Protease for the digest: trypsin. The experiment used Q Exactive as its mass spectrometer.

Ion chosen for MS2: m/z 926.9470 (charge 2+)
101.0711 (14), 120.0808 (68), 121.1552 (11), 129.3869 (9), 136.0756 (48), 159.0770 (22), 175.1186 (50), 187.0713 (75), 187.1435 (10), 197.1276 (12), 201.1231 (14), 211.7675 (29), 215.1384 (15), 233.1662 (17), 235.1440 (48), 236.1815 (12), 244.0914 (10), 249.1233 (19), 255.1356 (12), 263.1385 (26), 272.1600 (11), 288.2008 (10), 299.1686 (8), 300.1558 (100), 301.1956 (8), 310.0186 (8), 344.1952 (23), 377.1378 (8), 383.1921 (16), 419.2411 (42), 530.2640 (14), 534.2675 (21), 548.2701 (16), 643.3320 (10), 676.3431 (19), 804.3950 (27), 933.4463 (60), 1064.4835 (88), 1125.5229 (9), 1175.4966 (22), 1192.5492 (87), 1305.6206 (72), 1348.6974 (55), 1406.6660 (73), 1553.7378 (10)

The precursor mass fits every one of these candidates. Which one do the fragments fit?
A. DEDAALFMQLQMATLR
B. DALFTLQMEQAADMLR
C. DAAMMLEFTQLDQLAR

B, which is DALFTLQMEQAADMLR. The matched b and y ions number 2 for A, 15 for B and 2 for C.

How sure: very high, 99%
Fragment ions:
- y1, 175.12
- y2, 288.20
- y3, 419.24
- y4, 534.27
- y6, 676.34
- y7, 804.40
- y8, 933.45
- y9, 1064.48
- y10, 1192.55
- y11, 1305.62
- y12, 1406.67
- y13, 1553.74
- b2, 187.07
- b3, 300.16
- b5, 548.27
- y10-NH3, 1175.50
- b5-H2O, 530.26
- a2, 159.08
- a3, 272.16
- int TL-CO, 187.14
- int TL-H2O, 197.13
- int TL, 215.14
- int FT, 249.12
- imm(Q), 101.07
- imm(F), 120.08